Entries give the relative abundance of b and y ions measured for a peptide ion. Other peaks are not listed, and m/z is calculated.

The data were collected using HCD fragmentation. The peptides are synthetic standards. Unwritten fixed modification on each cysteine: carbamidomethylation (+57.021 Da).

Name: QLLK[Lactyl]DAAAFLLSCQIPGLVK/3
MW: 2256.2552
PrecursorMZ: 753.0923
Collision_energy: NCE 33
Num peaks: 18
147.113 16 y1
242.150 7 b2
246.181 9 y2
355.234 4 b3
406.729 4 b7++
416.287 4 y4
442.248 5 b8++
513.340 100 y5
515.782 9 b9++
572.324 4 b10++
626.424 11 y6
741.414 9 b6
754.482 9 y7
812.451 11 b7
851.963 5 y16++
883.488 38 b8
1030.557 23 b9
1143.641 9 b10

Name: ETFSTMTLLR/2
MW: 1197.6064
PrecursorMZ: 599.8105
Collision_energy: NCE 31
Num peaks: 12
175.119 100 y1
231.098 14 b2
288.203 57 y2
378.166 1 b3
401.287 7 y3
411.231 9 y7++
502.335 79 y4
633.375 39 y5
734.423 44 y6
821.455 83 y7
968.523 48 y8
1069.571 1 y9

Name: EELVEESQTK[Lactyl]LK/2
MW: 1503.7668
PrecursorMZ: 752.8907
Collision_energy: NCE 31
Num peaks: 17
147.113 18 y1
259.092 100 b2
260.197 12 y2
372.177 52 b3
388.729 1 y6++
460.313 15 y3
471.245 7 b4
561.361 14 y4
567.306 2 y9++
600.288 3 b5
689.419 16 y5
776.451 38 y6
905.494 36 y7
1034.536 90 y8
1133.605 33 y9
1245.584 1 b10
1246.689 12 y10

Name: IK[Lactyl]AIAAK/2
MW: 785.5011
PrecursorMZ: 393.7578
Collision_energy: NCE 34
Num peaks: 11
147.113 65 y1
218.150 62 y2
289.187 88 y3
314.207 40 b2
337.216 5 y6++
385.245 100 b3
402.271 34 y4
473.308 88 y5
498.329 7 b4
569.366 2 b5
673.424 75 y6

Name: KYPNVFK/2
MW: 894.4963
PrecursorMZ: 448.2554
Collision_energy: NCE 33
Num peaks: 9
147.113 33 y1
292.166 8 b2
294.181 32 y2
302.676 6 y5++
393.250 18 y3
507.293 13 y4
604.345 100 y5
749.398 7 b6
767.409 26 y6

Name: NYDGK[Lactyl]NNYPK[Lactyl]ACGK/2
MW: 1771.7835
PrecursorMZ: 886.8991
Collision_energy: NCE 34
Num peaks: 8
147.113 40 y1
204.134 97 y2
278.114 100 b2
393.140 43 b3
450.162 14 b4
650.278 31 b5
764.321 22 b6
1041.427 21 b8

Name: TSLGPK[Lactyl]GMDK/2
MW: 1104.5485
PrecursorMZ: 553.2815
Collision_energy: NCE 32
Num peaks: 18
147.113 37 y1
189.087 46 b2
262.140 9 y2
302.171 5 b3
325.663 1 y5++
359.193 6 b4
374.189 23 y6++
393.180 3 y3
402.700 20 y7++
450.202 27 y4
459.242 38 y8++
480.229 1 b9++
650.318 6 y5
656.361 6 b6
747.371 36 y6
804.392 100 y7
917.476 33 y8
1004.508 9 y9

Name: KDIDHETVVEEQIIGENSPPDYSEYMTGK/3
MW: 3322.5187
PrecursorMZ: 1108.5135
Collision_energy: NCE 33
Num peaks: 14
147.113 17 y1
204.134 22 y2
305.182 20 y3
436.222 23 y4
609.299 23 b5
644.282 48 y11++
712.339 37 b12++
768.881 28 b13++
815.360 23 y7
1037.526 38 b9
1190.503 27 y10
1287.556 100 y11
1295.611 35 b11
1423.670 34 b12

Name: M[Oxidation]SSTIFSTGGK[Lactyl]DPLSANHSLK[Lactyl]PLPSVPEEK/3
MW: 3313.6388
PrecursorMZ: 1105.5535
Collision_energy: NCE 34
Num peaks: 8
147.113 12 y1
235.075 43 b2
276.155 20 y2
502.251 100 y4
601.319 8 y5
785.404 41 y7
995.541 25 y9
1395.773 10 y12

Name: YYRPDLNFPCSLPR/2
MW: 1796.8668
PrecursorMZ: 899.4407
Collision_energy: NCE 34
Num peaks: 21
175.119 38 y1
272.172 29 y2
327.134 15 b2
385.256 6 y3
472.288 9 y4
483.235 50 b3
535.259 6 b8++
658.327 3 y11++
695.315 79 b5
729.371 37 y6
736.377 5 y12++
808.399 9 b6
876.440 17 y7
922.442 24 b7
990.483 20 y8
1069.510 37 b8
1103.567 82 y9
1218.594 10 y10
1315.646 100 y11
1413.626 8 b11
1526.710 11 b12

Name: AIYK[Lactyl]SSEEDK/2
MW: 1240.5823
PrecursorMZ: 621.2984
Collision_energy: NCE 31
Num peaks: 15
147.113 9 y1
185.128 38 b2
262.140 14 y2
304.132 49 y5++
318.174 2 b5++
348.192 5 b3
391.182 8 y3
447.706 12 y7++
520.225 7 y4
529.238 43 y8++
548.308 4 b4
607.257 8 y5
694.289 100 y6
894.405 36 y7
1057.468 49 y8

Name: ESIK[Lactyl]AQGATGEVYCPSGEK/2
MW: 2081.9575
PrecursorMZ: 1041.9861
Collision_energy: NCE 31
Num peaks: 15
147.113 22 y1
217.082 13 b2
330.166 20 b3
333.177 8 y3
420.209 3 y4
517.262 100 y5
601.319 16 b5
729.378 4 b6
786.399 13 b7
857.436 4 b8
939.424 4 y8
968.933 13 b18++
1243.616 11 b12
1354.594 24 y13
1753.806 3 y16

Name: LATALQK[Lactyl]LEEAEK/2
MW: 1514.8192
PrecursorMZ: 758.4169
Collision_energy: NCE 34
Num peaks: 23
147.113 18 y1
185.128 65 b2
276.155 16 y2
286.176 51 b3
347.193 32 y3
357.213 30 b4
459.743 1 y7++
470.297 9 b5
476.235 38 y4
523.772 8 y8++
580.314 10 y9++
598.356 3 b6
605.278 53 y5
718.362 77 y6
798.472 6 b7
911.556 1 b8
918.478 100 y7
1040.599 1 b9
1046.536 81 y8
1159.620 81 y9
1230.658 46 y10
1331.705 32 y11
1402.742 9 y12

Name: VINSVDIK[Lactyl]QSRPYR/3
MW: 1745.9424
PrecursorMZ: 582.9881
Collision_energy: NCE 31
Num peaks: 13
175.119 28 y1
213.160 18 b2
327.203 4 b3
338.182 2 y2
403.717 1 y6++
503.775 7 y7++
513.303 2 b5
560.317 15 y8++
617.831 11 y9++
667.365 16 y10++
710.881 19 y11++
767.902 100 y12++
824.444 10 y13++